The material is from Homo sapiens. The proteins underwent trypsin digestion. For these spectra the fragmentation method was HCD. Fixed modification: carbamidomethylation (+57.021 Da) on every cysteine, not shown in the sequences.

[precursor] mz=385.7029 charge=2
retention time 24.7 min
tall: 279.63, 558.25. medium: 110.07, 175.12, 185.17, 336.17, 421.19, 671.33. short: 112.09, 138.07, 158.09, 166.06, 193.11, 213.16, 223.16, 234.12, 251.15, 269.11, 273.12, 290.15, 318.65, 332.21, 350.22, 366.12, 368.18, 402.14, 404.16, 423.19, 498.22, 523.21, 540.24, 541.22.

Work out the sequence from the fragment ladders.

For precursor m/z 385.7029 and charge 2+: neutral mass 769.391 Da.

y series (read from the C-terminus; start 19.018, water plus a proton):
y1 175.12: +156.10 = R
y2 290.15: +115.03 = D
y3 421.19: +131.04 = M
y4 558.25: +137.06 = H
y5 671.33: +113.08 = L/I
Taking the last y ion from MH+ leaves 99.07 = V

b ladder (N-terminus first), start = proton (1.007):
b2 213.16: +212.15 = tentatively L/I + V, order unknown
b3 350.22: +137.06 = H
What is left from the last b ion to MH+ less water: 402.17 = residues not identified by this step

This spectrum was matched to VLHMDR, which has a computed mass of 769.390 Da. The ladders do not distinguish L from I.

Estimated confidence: 99%
Peak identities:
  175.12 y1
  290.15 y2
  421.19 y3
  558.25 y4
  279.63 y4++
  671.33 y5
  336.17 y5++
  213.16 b2
  350.22 b3
  158.09 y1-NH3
  273.12 y2-NH3
  404.16 y3-NH3
  540.24 y4-H2O
  541.22 y4-NH3
  332.21 b3-H2O
  185.17 a2
  223.16 int LH-CO
  251.15 int LH
  269.11 int HM
  110.07 imm. H
  112.09 imm. R-NH3